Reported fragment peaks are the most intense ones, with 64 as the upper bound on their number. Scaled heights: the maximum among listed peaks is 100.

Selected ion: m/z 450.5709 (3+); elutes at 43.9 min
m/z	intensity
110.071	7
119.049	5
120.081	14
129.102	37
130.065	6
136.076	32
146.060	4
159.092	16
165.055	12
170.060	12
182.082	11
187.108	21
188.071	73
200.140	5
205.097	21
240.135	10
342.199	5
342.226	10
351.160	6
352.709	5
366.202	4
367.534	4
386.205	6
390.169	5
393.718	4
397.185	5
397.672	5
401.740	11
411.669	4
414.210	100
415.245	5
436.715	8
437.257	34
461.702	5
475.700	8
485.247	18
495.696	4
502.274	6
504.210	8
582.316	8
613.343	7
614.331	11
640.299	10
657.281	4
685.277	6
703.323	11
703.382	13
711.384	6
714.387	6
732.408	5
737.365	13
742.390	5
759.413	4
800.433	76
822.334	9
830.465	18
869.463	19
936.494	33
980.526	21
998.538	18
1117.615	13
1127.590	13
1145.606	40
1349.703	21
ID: RAADAKEKQFW 99%
Chemical formula: C61H92N18O17
Theoretical neutral mass: 1348.6888 Da
Error: +1.5 ppm
Matched intensity: 39%
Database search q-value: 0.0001
From protein: Oxysterol-binding protein-related protein 10 (OSBPL10, Q9BXB5)
Taxon: Homo sapiens
Measured neutral mass: 1348.691 Da
Annotation:
m/z 120.081: imm(F)
m/z 159.092: imm(W)
m/z 205.097: y1
m/z 386.205: int EKQ
m/z 397.185: b4-NH3
m/z 414.210: b4
m/z 485.247: b5
m/z 613.343: b6
m/z 714.387: a7
m/z 737.365: y5
m/z 742.390: b7
m/z 936.494: y7
m/z 980.526: b9-H2O
m/z 998.538: b9
m/z 1117.615: a10
m/z 1127.590: b10-H2O
m/z 1145.606: b10
m/z 1349.703: precursor

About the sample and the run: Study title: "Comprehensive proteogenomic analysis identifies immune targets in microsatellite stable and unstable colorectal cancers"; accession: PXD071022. Sample: Homo sapiens. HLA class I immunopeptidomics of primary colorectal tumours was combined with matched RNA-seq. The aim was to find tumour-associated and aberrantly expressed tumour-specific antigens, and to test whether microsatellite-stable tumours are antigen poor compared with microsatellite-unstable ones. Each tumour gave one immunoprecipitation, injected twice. Experimental condition: material: primary tumor tissue (colon); clinical group: colorectal adenocarcinoma; extract: HLA class I peptides (W6/32 immunoprecipitation). Note that the peptides were measured with no protease digestion. Spectra were acquired on Orbitrap Ascend.